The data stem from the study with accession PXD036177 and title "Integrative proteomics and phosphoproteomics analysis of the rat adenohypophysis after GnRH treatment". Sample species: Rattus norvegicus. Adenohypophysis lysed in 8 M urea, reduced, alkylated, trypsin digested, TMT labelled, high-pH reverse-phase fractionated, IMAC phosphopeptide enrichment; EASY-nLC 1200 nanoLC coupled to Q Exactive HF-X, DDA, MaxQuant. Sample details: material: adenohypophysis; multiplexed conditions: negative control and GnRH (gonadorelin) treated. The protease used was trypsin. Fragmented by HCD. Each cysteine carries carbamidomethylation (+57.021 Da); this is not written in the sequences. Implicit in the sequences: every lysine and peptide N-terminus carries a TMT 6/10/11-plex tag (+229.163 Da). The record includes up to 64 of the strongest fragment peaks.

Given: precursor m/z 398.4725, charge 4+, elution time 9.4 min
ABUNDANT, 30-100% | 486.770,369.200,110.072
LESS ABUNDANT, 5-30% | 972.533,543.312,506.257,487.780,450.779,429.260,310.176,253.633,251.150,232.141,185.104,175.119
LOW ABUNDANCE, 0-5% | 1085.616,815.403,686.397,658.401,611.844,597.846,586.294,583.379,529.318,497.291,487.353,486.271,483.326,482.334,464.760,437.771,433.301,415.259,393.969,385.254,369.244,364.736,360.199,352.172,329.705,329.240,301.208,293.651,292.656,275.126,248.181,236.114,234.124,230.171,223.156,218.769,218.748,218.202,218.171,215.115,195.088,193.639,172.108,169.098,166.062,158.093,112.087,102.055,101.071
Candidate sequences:
  RLTQEDLHHGR [very strong]
PTMs: only the fixed ones
Formula: C64[13C]4H112N23[15N]O20
Monoisotopic mass: 1589.8589 Da
Share of listed intensity explained: 82%
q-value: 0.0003
Source protein: Sodium/hydrogen exchanger 8 (Slc9a8, Q4L208)
Residues: 536-546
Species: Rattus norvegicus
Neutral mass: 1589.861 Da
Order taken from the database: L2-Q4
Fragment annotation: Q immonium at 101.071, E immonium at 102.055, H immonium at 110.072, R-NH3 immonium at 112.087, y1-NH3+ at 158.093, y1+ at 175.119, y3++ at 185.104, b1++ at 193.639, internal HG at 195.088, y2-NH3+ at 215.115, internal LH-CO at 223.156, tag ion at 230.171, y2+ at 232.141, internal LH at 251.150, y4++ at 253.633, internal HH at 275.126, y5++ at 310.176, y3-NH3+ at 352.172, b4++ at 364.736, y3+ at 369.200, parent-H2O++++ at 393.969, b5++ at 429.260, b2-NH3+ at 482.334, b6++ at 486.770, y4+ at 506.257, b7++ at 543.312, b3-NH3+ at 583.379, b8++ at 611.844, b6+ at 972.533, b7+ at 1085.616